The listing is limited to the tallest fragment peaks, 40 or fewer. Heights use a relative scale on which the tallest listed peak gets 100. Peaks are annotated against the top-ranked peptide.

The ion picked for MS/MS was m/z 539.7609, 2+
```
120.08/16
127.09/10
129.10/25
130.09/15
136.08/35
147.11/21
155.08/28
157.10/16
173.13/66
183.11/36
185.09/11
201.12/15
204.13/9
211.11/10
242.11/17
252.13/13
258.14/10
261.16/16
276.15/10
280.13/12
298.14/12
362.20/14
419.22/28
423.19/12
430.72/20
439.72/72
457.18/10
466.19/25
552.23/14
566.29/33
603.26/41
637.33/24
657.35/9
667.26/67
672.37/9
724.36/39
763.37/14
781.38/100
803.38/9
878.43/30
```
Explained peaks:
m/z 120.08: imm F
m/z 127.09: int PG-CO
m/z 129.10: y1-H2O
m/z 130.09: y1-NH3
m/z 147.11: y1
m/z 155.08: int PG
m/z 157.10: int SP-CO
m/z 185.09: int SP
m/z 204.13: y2
m/z 242.11: int SPG
m/z 261.16: y3
m/z 280.13: b3-H2O
m/z 298.14: b3
m/z 362.20: y4
m/z 419.22: y5
m/z 430.72: y10-H2O++
m/z 439.72: y10++
m/z 566.29: y6
m/z 637.33: y7
m/z 724.36: y8
m/z 763.37: y9-H2O
m/z 781.38: y9
m/z 878.43: y10
Peptide candidates:
* [+42.0106]-ASPGSAFGTGGK [confident]
Elemental formula: C46H71N13O17 | Error: -1.7 ppm | Intensity explained: 60% | Cleavages seen: 10 of 11 | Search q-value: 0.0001 | Source protein: Uncharacterized protein (AXG93_593s1040, A0A176WP54) | Protein's organism: Marchantia polymorpha | Stretches of unproven order: A1-S2

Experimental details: Species of origin: Marchantia polymorpha. Digestion protease: trypsin. Data were collected with HCD fragmentation on Orbitrap Exploris 480.